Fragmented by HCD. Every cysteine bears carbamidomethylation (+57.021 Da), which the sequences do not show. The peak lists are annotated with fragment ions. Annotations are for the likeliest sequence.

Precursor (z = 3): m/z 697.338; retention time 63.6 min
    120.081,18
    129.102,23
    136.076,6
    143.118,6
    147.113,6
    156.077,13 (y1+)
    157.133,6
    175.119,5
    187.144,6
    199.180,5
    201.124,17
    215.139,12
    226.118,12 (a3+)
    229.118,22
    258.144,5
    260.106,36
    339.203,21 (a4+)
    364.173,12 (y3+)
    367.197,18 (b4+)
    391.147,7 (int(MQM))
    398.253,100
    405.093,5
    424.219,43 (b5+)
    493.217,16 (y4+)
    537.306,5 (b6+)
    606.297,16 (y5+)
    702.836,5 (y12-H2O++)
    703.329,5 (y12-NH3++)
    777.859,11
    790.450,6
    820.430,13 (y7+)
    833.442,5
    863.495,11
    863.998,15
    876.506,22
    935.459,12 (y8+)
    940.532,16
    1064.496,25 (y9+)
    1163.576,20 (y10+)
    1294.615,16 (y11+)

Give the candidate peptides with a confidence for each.
[Gln->pyro-Glu]-QAALGIMQMVEDTLIEHAH
Confidence in the match: confident

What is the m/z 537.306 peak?
m/z 537.306, ion b6+, the first 6 residues (QAALGI), charge 1+.

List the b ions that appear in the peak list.
b4, b5 and b6.

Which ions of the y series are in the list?
y1, y3, y4, y5, y7, y8, y9, y10 and y11.

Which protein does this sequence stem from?
Insulin-degrading enzyme (IDE, P14735), residues 736 to 754.